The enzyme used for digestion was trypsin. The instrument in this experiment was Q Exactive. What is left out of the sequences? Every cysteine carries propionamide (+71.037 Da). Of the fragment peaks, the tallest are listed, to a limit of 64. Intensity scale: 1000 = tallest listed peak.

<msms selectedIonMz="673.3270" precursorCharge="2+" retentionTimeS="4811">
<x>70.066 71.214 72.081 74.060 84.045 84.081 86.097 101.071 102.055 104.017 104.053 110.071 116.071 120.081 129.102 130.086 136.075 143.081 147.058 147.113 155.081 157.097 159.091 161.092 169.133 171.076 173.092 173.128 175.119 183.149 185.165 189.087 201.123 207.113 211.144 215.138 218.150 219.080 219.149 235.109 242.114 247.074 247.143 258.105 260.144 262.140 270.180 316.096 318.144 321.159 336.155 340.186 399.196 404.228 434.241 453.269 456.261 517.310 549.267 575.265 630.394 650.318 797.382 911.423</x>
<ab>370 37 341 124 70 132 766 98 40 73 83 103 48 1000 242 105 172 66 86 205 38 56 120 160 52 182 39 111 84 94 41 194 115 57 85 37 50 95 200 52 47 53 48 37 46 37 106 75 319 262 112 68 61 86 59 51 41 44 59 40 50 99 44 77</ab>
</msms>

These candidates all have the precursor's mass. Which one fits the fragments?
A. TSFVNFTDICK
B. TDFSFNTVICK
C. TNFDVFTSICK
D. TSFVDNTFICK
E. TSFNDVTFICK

A. b and y ions matched in the spectrum: 10 for A, 3 for B, 3 for C, 6 for D and 5 for E.

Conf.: firm
Peaks accounted for: 72.081: imm V; 74.060: a1; 84.081: imm K-NH3; 86.097: imm L/I; 120.081: imm F; 129.102: y1-H2O; 130.086: y1-NH3; 147.113: y1; 161.092: a2; 171.076: b2-H2O; 189.087: b2; 207.113: internal SF-CO; 219.149: internal FV-CO; 235.109: internal SF; 247.143: internal FV; 318.144: b3-H2O; 321.159: y2; 336.155: b3; 399.196: y6²⁺; 434.241: y3; 549.267: b5; 650.318: y5; 797.382: b7; 911.423: y7